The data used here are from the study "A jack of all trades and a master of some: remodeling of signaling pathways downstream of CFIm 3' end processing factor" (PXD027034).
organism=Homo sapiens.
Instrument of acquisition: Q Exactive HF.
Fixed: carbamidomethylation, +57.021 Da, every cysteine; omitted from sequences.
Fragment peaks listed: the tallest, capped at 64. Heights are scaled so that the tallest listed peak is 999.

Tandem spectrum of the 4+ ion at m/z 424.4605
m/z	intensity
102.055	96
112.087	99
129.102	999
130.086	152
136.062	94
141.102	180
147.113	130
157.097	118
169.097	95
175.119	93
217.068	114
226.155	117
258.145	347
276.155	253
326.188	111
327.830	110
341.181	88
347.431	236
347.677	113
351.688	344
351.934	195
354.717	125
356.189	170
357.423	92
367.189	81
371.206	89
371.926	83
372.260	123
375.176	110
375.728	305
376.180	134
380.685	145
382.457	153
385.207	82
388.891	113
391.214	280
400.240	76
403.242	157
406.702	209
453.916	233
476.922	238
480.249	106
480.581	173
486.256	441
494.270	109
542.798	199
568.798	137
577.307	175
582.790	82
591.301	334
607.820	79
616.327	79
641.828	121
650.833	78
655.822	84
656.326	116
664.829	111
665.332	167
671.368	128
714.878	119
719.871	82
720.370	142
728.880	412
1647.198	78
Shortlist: not identified